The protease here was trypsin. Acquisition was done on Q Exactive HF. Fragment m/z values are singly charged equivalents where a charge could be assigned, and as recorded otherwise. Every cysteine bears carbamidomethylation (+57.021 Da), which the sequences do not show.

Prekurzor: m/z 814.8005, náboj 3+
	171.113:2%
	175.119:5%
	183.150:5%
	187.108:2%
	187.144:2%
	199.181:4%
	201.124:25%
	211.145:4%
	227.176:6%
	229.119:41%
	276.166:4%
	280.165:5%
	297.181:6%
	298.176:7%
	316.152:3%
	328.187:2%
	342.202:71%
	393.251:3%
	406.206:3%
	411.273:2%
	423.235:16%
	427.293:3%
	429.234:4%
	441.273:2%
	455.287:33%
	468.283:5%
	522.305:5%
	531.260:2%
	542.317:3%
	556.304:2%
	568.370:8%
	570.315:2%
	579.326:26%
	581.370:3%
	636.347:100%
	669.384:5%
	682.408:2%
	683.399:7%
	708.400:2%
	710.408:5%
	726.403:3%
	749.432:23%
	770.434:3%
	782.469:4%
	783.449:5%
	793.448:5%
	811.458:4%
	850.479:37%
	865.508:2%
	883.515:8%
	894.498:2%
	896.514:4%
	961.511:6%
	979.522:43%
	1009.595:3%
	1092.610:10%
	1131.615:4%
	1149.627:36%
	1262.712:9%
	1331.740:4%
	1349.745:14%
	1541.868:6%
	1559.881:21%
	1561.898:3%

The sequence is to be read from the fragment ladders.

The 3+ precursor at m/z 814.8005 corresponds to a neutral mass of 2441.380 Da.

y ions read from the C-terminal end; the starting point is water plus a proton (19.018):
y1 175.119: +156.101 = R
y2 276.166: +101.047 = T
y3 423.235: +147.069 = F
y4 522.305: +99.070 = V
y5 579.326: +57.021 = G
y6 636.347: +57.021 = G
y7 749.432: +113.085 = L/I
y8 850.479: +101.047 = T
y9 979.522: +129.043 = E
y10 1092.610: +113.088 = L/I
y11 1149.627: +57.017 = G
y12 1262.712: +113.085 = L/I
y13 1349.745: +87.033 = S
y15 1559.881: +210.136 = possibly L/I + P (order not shown)
MH+ exceeds the last y ion by 882.51, corresponding to a stretch that the mass alone does not identify

b ladder (N-terminus first), start = proton (1.007):
b2 229.119: +228.112 = possibly D + L/I, or E + V, or M + P (order not shown)
b3 342.202: +113.083 = L/I
b4 455.287: +113.085 = L/I
b5 568.370: +113.083 = L/I
b6 683.399: +115.029 = D
b7 782.469: +99.070 = V
b8 883.515: +101.046 = T

These steps get as far as (228.112 Da)LLLDVT(210.136 Da)SLGLETLGGVFTR, leaving the gaps open. L stands for leucine or isoleucine, which have the same mass.

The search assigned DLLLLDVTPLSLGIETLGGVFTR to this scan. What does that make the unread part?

228.112 = DL (calculated 228.111)
210.136 = PL (calculated 210.137)
The whole peptide comes to 2441.378 Da, against 2441.380 measured.

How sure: secure
Peak labels: 636.35 y6 | 342.20 b3 | 979.52 y9 | 229.12 b2 | 850.48 y8 | 1149.63 y11 | 455.29 b4 | 579.33 y5 | 201.12 a2 | 749.43 y7 | 1559.88 y15 | 423.24 y3 | 1349.75 y13 | 1092.61 y10 | 1262.71 y12 | 883.52 b8 | 568.37 b5 | 683.40 b6 | 298.18 int(VTP) | 1541.87 y15-H2O | 227.18 int(LL) | 961.51 y9-H2O | 175.12 y1 | 280.17 int(VTP-H2O) | 468.28 int(PLSLG) | 183.15 int(PL-CO) | 522.31 y4 | 782.47 b7 | 276.17 y2 | 1131.62 y11-H2O | 429.23 int(LDVT) | 199.18 int(LL-CO) | 211.15 int(PL) | 1331.74 y13-H2O | 581.37 int(PLSLGI) | 427.29 a4 | 406.21 y3-NH3 | 316.15 int(DVT) | 171.11 int(LG) | 441.27 int(LLDV) | 328.19 int(LDV) | 865.51 b8-H2O